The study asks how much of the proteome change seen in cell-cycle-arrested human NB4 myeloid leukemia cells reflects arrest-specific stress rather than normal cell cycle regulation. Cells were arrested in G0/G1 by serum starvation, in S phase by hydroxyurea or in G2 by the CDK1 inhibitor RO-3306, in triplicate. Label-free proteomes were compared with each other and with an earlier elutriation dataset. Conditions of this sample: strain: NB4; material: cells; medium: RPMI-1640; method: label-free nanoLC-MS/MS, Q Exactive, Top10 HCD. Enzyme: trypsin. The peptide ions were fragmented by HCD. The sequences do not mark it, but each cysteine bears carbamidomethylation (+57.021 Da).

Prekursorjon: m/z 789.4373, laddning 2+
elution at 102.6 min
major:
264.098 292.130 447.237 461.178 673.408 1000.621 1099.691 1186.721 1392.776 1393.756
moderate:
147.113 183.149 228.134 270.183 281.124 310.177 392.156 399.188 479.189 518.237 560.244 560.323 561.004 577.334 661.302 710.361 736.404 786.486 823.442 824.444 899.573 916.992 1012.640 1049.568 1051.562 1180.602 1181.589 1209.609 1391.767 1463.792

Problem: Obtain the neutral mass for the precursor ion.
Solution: (m/z − 1.00728) × 2 = 1576.860 Da.

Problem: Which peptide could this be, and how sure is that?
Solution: [Carbamyl]-GYQSVTLLLLHYK
Confidence: secure, 99%

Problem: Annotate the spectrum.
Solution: 1000.621 = y(8), 1186.721 = y(10), 461.178 = b(4)-H2O, 447.237 = y(3), 1099.691 = y(9), 264.098 = b(2), 292.130 = internal YQ, 673.408 = y(5), 786.486 = y(6), 899.573 = y(7), 479.189 = b(4), 560.323 = y(4), 392.156 = b(3), 560.244 = b(5)-H2O, 661.302 = b(6)-H2O, 310.177 = y(2), 147.113 = y(1)